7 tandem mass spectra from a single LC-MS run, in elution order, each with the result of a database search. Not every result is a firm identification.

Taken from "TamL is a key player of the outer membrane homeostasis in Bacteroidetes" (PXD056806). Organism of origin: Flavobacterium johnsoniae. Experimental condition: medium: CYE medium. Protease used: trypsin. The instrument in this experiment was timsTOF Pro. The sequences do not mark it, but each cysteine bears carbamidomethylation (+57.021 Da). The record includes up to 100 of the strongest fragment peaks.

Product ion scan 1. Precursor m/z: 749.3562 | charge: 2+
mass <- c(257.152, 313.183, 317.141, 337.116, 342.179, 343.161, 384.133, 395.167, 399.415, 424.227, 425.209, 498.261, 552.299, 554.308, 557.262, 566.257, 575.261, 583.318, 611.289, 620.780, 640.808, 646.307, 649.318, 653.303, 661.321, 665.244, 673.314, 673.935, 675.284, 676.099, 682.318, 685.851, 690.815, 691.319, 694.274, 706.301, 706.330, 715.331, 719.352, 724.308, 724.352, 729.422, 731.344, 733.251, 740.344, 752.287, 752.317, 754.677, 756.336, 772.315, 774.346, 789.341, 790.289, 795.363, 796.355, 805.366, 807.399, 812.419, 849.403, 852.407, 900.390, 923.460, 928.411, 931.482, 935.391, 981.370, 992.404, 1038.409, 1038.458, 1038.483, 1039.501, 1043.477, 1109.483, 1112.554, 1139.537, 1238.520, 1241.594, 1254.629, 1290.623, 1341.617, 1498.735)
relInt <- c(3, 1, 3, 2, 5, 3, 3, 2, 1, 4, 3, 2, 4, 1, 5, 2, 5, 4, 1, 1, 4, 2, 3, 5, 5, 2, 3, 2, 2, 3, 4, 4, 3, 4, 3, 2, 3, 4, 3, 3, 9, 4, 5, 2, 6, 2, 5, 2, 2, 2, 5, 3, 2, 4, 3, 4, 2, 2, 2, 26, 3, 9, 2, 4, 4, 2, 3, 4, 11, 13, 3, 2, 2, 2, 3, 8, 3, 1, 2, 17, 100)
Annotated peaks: 552.299 y4 | 724.352 y6 | 852.407 y7 | 923.460 y8 | 1038.483 y9 | 1139.537 y10 | 620.780 y11(2+) | 1341.617 y12 | 575.261 b6 | 646.307 b7 | 1109.483 b11 | 1238.520 b12 | 649.318 y5-H2O | 706.330 y6-H2O | 690.815 y13-H2O(2+) | 691.319 y13-NH3(2+) | 557.262 b6-H2O | 928.411 b10-H2O | 740.344 prec-H2O(2+)
Interpretation: VGTTTDAQGN[+0.9840]YEIK, probable
Precursor mass error: -1.1 ppm; Intensity explained: 30%; Taxon: Flavobacterium johnsoniae; Precursor neutral mass: 1496.698 Da

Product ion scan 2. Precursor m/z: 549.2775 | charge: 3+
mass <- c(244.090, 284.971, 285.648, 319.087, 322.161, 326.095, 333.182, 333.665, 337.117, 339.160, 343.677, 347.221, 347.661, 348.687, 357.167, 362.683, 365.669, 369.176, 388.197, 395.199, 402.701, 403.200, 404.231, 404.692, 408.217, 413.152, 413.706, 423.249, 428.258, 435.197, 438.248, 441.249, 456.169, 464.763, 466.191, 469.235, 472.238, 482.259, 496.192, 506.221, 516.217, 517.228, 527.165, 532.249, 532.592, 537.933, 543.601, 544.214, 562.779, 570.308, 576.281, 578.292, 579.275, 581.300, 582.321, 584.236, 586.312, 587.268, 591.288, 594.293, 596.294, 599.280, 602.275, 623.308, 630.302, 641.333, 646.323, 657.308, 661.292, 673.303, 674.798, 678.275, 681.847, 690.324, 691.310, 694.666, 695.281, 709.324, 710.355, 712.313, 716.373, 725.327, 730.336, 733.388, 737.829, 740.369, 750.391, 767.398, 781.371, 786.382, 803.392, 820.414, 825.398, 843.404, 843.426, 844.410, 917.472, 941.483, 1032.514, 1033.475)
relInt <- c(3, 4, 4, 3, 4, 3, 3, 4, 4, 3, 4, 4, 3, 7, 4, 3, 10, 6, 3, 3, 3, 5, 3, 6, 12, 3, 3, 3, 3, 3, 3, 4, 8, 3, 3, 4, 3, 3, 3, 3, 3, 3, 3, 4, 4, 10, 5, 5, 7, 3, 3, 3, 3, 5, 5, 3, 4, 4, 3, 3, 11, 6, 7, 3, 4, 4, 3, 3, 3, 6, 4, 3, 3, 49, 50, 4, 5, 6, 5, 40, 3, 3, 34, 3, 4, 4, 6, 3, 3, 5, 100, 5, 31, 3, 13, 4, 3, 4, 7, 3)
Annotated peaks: nothing assigned
Interpretation: unknown
Precursor neutral mass: 1644.811 Da

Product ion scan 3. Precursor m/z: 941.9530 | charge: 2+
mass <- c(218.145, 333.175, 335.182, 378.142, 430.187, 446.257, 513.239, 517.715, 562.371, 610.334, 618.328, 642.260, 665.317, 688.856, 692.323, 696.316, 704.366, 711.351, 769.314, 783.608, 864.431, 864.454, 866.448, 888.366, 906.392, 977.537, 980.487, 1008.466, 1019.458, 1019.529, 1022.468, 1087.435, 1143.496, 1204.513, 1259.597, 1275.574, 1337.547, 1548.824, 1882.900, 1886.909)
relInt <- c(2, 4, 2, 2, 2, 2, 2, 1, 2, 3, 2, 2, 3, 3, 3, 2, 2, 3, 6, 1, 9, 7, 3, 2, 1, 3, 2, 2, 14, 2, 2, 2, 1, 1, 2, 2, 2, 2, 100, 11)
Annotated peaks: nothing assigned
Interpretation: no peptide assigned
Precursor neutral mass: 1881.891 Da

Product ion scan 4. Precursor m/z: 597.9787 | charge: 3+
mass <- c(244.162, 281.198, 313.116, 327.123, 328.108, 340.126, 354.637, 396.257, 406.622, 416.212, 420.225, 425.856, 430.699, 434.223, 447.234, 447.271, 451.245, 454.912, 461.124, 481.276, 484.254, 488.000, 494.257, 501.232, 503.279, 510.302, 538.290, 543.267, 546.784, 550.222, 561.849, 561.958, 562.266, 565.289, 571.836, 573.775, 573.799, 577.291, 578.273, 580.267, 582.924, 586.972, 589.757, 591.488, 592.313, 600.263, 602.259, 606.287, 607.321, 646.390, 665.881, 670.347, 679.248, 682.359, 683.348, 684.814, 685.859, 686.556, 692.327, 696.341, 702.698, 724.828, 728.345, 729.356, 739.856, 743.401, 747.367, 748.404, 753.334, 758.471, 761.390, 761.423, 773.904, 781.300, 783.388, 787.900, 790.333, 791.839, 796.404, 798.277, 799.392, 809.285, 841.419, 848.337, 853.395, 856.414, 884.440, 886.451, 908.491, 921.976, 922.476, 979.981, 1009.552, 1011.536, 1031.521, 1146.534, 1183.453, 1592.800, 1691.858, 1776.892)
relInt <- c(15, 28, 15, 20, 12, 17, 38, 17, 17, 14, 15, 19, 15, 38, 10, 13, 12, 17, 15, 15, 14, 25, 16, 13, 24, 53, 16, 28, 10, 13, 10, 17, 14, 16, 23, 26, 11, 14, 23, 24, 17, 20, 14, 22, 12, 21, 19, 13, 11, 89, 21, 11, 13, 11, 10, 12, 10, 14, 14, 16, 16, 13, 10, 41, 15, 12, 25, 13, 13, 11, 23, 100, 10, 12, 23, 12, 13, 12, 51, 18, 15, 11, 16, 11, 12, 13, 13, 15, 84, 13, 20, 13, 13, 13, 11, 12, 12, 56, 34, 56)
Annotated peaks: 646.390 y5 | 761.423 y6 | 908.491 y7 | 1009.552 y8 | 747.367 y14(2+) | 396.257 b4 | 510.302 b6 | 682.359 b8 | 783.388 b9 | 884.440 b10 | 1031.521 b11 | 1146.534 b12 | 573.775 b12(2+) | 743.401 y6-H2O | 546.784 y9-H2O(2+) | 281.198 b3-H2O | 607.321 b7-H2O | 592.313 prec-NH3(3+)
Interpretation: GKLPGGN[+0.9840]GTTFDWSILK, probable
Precursor mass error: -3.4 ppm; Intensity explained: 27%; Taxon: Flavobacterium johnsoniae; Precursor neutral mass: 1790.914 Da

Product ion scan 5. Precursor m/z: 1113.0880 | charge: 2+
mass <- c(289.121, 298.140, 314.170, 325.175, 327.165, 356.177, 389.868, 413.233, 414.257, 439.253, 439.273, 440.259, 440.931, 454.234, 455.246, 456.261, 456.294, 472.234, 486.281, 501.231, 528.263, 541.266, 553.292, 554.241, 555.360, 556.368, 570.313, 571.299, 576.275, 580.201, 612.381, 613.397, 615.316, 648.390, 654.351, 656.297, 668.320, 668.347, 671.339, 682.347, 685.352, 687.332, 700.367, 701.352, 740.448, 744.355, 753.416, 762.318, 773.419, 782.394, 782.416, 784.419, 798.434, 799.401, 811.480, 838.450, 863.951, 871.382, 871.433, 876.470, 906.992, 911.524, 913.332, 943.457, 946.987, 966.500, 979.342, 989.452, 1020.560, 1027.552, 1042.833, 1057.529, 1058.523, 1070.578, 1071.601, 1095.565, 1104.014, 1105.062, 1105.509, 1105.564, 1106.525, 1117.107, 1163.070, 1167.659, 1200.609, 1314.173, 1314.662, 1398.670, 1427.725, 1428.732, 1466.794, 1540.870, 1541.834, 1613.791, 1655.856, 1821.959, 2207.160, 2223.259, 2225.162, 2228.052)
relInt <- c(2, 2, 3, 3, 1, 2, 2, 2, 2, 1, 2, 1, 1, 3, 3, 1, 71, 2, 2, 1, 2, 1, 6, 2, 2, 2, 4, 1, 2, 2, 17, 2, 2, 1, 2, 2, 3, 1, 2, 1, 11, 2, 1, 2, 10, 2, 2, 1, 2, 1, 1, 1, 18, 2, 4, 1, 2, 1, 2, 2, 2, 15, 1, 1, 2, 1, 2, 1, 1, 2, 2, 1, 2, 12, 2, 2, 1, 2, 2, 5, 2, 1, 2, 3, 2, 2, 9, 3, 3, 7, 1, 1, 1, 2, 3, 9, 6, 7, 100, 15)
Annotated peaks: 456.294 y4 | 555.360 y5 | 612.381 y6 | 740.448 y7 | 811.480 y8 | 1070.578 y10 | 1314.662 y12 | 1427.725 y13 | 314.170 b3 | 413.233 b4 | 571.299 b6 | 685.352 b7 | 798.434 b8 | 911.524 b9 | 1613.791 b15 | 439.273 y4-NH3 | 553.292 b6-H2O | 668.320 b7-NH3 | 2225.162 prec
Interpretation: LAEVSANIIDQ[+0.9840]CVAQGVPLAR, confident
Precursor mass error: +4.2 ppm; Intensity explained: 62%; Precursor neutral mass: 2224.161 Da

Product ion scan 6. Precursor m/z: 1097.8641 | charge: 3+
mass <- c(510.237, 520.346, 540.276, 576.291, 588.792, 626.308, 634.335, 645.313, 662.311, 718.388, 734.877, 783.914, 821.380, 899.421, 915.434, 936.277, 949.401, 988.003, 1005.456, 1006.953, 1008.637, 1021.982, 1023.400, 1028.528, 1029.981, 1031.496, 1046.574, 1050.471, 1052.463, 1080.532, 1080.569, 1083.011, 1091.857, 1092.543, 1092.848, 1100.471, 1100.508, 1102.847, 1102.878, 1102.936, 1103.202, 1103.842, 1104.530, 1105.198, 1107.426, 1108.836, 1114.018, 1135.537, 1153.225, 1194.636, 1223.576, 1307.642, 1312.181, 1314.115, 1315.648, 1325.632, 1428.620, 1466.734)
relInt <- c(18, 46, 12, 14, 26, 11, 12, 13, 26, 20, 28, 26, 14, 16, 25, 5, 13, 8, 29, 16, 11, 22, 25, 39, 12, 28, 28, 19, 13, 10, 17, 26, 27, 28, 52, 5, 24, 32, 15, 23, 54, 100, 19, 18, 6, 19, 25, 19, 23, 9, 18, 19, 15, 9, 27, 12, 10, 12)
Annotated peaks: nothing assigned
Interpretation: no reliable match
Precursor neutral mass: 3290.570 Da

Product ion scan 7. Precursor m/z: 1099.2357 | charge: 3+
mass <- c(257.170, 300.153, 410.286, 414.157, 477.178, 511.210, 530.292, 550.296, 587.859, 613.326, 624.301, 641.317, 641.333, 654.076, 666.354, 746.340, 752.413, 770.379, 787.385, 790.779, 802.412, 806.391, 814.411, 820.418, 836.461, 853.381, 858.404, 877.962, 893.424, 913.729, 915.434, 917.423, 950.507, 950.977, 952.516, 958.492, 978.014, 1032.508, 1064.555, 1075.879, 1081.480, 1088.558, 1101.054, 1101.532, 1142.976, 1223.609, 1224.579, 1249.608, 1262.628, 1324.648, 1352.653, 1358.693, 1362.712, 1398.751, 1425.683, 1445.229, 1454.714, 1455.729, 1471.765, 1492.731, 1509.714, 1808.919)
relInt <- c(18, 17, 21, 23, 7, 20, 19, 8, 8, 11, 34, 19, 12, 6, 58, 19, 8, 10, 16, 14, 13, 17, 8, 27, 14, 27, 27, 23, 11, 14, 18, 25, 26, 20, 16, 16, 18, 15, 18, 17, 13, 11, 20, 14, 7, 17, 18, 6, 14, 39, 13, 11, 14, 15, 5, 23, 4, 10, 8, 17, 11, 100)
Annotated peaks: 666.354 y6 | 836.461 y8 | 950.507 y10 | 1223.609 y13 | 1324.648 y14 | 1425.683 y15 | 641.333 b6 | 511.210 b5-NH3 | 624.301 b6-NH3 | 820.418 b8-NH3 | 613.326 a6
Interpretation: NLGQDIPVLM[+15.9949]NYLPSVVTTSDAGGGIGYTGIR at M+1, possible; NLGQDIPVLMNYLP[+15.9949]SVVTTSDAGGGIGYTGIR at M+1, unlikely
Precursor neutral mass: 3294.685 Da (M+1 peak)